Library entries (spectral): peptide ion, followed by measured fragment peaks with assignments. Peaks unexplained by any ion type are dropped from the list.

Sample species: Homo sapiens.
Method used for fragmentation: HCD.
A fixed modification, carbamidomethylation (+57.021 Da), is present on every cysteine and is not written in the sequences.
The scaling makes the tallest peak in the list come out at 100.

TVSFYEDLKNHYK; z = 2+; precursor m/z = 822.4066
120.08 11% <immonium F>,
129.10 11% <y1-H2O>,
136.08 27% <immonium Y>,
147.11 12% <y1>,
173.13 100% <a2>,
201.12 49% <b2>,
207.11 25% <internal SF-CO>,
235.11 18% <internal SF>,
270.15 22% <b3-H2O>,
288.16 22% <b3>,
301.13 5% <internal HY>,
310.17 23% <y2>,
408.14 11% <internal YED>,
417.21 11% <b4-H2O>,
447.23 14% <y3>,
561.28 25% <y4>,
605.30 17% <y9(2+)>,
678.84 16% <y10(2+)>,
689.37 18% <y5>,
722.35 41% <y11(2+)>,
802.46 26% <y6>,
813.89 11% <parent-NH3(2+)>,
917.48 23% <y7>,
1028.50 5% <y8-H2O>,
1029.51 11% <y8-NH3>,
1046.53 31% <y8>,
1192.55 6% <y9-NH3>,
1209.60 41% <y9>,
1356.65 14% <y10>,
1443.68 37% <y11>
Probability: 0.99

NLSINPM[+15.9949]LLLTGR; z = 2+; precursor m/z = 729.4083
173.13 7% <internal LS-CO>,
175.12 9% <y1>,
183.11 8% <internal LS-H2O>,
200.14 100% <a2>,
201.12 10% <internal LS>,
211.11 18% <b2-NH3>,
228.13 92% <b2>,
232.14 6% <y2>,
287.17 5% <a3>,
297.15 73% <b3-H2O>,
315.16 26% <b3>,
333.19 21% <y3>,
410.24 26% <y7(2+)>,
446.27 18% <y4>,
458.77 38% <y8(2+)>,
559.35 18% <y5>,
672.44 6% <y6>,
852.53 63% <y8-CH4SO>,
916.53 83% <y8>,
966.57 49% <y9-CH4SO>,
1030.57 62% <y9>,
1079.65 16% <y10-CH4SO>,
1143.66 17% <y10>,
1166.69 28% <y11-CH4SO>,
1230.68 24% <y11>,
1231.68 31% <y11 isotope>
Probability: 0.99